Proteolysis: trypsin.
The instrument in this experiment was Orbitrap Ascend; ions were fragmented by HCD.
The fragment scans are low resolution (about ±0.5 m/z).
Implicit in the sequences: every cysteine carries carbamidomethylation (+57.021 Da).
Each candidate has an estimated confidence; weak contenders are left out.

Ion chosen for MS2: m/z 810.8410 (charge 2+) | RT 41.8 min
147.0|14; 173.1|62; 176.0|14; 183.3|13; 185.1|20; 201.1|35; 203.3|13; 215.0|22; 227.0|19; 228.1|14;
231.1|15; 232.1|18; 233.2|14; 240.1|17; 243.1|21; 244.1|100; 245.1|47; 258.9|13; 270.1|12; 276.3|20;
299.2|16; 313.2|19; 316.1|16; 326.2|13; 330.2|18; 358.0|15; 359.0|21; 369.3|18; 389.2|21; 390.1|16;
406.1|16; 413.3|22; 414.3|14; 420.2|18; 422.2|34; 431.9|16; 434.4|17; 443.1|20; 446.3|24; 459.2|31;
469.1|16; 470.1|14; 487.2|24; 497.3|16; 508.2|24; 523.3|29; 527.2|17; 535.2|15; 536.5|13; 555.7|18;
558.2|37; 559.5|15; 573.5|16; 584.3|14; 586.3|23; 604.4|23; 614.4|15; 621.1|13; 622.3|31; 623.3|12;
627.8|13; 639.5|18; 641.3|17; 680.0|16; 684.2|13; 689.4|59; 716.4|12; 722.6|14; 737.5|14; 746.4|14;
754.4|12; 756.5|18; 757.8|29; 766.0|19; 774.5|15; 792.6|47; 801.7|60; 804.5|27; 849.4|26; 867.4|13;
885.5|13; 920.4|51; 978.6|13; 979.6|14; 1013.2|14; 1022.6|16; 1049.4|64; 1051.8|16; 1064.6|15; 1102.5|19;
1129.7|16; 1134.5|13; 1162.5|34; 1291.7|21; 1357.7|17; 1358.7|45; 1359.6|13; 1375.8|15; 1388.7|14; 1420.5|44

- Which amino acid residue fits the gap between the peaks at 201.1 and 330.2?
  Gap of 129.1 observed, consistent with residue mass 129.0 for glutamate (E).

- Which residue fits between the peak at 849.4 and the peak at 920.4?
  Observed 71.0, residue mass 71.0, matched to alanine (A).

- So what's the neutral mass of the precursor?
  First m/z − 1.00728, then × 2: 1619.667 Da.

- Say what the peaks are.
  270.1: y2
487.2: y4
558.2: y5
689.4: y6
849.4: y7
920.4: y8
1049.4: y9
1162.5: y10
1291.7: y11
1420.5: y12
201.1: b2
330.2: b3
459.2: b4
1134.5: b10
183.3: b2-H2O
754.4: b7-H2O
173.1: a2
801.7: precursor-H2O^2+

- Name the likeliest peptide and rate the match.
  TVEEIEACMAGCDK[Label:13C(6)15N(2)]
Assignment confidence: 99%

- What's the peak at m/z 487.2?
  m/z 487.2 is assigned as y4, that is, the last 4 residues (GCDK), charge 1+.

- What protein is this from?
  Xaa-Pro dipeptidase (PEPD, P12955), residues 471 to 484.